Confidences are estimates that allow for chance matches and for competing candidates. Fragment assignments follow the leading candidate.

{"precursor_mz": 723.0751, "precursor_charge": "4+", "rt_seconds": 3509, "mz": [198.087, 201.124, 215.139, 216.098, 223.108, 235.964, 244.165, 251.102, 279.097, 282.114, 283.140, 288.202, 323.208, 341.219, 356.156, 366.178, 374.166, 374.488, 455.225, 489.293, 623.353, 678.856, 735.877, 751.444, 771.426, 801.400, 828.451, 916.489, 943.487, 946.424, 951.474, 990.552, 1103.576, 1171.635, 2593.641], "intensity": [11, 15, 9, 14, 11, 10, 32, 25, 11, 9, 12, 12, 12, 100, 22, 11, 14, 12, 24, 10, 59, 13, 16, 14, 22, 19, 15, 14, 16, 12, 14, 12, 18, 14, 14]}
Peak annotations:
y2: 244.165
y3: 341.219
y6: 623.353
y7: 751.444
y11++: 678.856
y12++: 735.877
y13++: 801.400
b4: 374.166
y3-H2O: 323.208
b4-H2O: 356.156
b5-H2O: 455.225
int. SQ-H2O: 198.087
int. SQ: 216.098
int. SY-CO: 223.108
int. SY: 251.102
int. DY: 279.097
int. PGQ: 283.140
Top candidate: ASQSVDYDGDSYMNWYQQKPGQPPK
Probability correct: 0.90
Chemical formula: C127H181N33O43S | Mass error: +0.0 ppm | Share of listed intensity explained: 63% | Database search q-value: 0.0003 | Observed mass: 2888.271 Da | Residues the ladder does not order: A1-S4, V5-Y12, W15-Q18, P20-Q22, P24-K25

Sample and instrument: Proteins were digested with trypsin. Data were collected with HCD fragmentation on Q Exactive.